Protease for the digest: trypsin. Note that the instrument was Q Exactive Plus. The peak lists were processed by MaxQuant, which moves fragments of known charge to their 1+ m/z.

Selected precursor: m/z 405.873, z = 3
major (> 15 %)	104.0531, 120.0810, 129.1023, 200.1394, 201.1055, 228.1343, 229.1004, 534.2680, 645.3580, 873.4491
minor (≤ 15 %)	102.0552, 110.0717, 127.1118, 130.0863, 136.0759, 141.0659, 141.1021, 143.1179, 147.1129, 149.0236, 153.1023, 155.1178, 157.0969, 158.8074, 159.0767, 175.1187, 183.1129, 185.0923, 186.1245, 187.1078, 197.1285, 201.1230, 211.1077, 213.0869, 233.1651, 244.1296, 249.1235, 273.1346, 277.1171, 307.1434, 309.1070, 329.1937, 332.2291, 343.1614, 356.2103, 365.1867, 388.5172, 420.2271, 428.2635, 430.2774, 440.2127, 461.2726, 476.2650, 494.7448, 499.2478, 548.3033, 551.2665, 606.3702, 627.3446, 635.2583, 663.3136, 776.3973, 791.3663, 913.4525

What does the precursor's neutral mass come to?
The calculation (m/z − 1.00728) × 3 returns 1214.597 Da.

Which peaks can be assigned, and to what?
147.1129 is y1, 332.2291 is y3, 461.2726 is y4, 548.3033 is y5, 645.3580 is y6, 776.3973 is y7, 873.4491 is y8, 494.7448 is y9^2, 228.1343 is b2, 343.1614 is b3, 440.2127 is b4, 129.1023 is y1-H2O, 130.0863 is y1-NH3, 627.3446 is y6-H2O, 211.1077 is b2-NH3, 200.1394 is a2, 157.0969 is int. PS-CO, 185.0923 is int. PS, 186.1245 is int. GK, 201.1055 is int. PM-CO, 213.0869 is int. DP, 229.1004 is int. PM, 499.2478 is int. PSEGK, 102.0552 is imm. E, 104.0531 is imm. M

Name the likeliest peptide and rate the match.
  NLDPMPSEGKK | almost certain, 99%